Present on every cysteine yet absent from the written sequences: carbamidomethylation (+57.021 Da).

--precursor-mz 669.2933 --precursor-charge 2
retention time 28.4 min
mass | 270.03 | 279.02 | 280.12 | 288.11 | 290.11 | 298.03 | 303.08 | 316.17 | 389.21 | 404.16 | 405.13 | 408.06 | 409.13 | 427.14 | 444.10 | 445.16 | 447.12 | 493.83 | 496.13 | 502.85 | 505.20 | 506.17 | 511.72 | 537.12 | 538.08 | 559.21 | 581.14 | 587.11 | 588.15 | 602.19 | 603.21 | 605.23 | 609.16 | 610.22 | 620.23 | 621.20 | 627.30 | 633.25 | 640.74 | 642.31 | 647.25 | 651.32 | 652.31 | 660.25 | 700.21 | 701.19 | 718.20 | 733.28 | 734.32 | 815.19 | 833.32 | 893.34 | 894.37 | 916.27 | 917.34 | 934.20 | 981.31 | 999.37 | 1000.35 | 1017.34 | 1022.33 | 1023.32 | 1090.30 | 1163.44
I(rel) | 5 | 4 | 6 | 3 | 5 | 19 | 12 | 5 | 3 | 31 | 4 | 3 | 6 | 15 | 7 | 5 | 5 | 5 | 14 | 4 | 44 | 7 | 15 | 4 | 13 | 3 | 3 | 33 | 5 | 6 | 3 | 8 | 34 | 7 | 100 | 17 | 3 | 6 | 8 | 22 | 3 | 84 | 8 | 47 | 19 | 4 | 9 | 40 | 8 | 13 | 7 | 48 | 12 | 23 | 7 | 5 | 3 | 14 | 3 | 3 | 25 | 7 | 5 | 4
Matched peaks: y2 = 303.08 | y3 = 404.16 | y4 = 505.20 | y5 = 620.23 | y6 = 733.28 | y7 = 893.34 | y7++ = 447.12 | y8 = 1022.33 | y8++ = 511.72 | b2 = 316.17 | b4 = 605.23 | b5 = 718.20 | b6 = 833.32 | b7 = 934.20 | b9 = 1163.44 | y5-H2O = 602.19 | b2-H2O = 298.03 | b3-H2O = 427.14 | b4-H2O = 587.11 | b5-H2O = 700.21 | b6-H2O = 815.19 | b7-H2O = 916.27 | b8-H2O = 1017.34 | a2 = 288.11 | prec-H2O++ = 660.25 | y3 isotope = 405.13 | y4 isotope = 506.17 | b4-H2O isotope = 588.15 | y5 isotope = 621.20 | b5-H2O isotope = 701.19 | y6 isotope = 734.32 | y7 isotope = 894.37 | b7-H2O isotope = 917.34 | y8 isotope = 1023.32
Potential peptides:
#1 EWECLDTTQR (confidence 99%)
Mods: only the fixed ones
Theoretical neutral mass: 1336.5718 Da
Explained intensity: 67%
Measured neutral mass: 1336.572 Da

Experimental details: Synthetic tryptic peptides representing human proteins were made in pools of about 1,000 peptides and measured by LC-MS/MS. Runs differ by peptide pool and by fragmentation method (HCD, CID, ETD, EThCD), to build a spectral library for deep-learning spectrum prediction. Sample conditions: run type: standard; material: synthetic tryptic peptide pool. The spectra come from Orbitrap Fusion ETD, and fragmentation was by CID. Fragment masses are of low resolution, good to about 0.5 m/z. Sample: chemically synthesised peptides.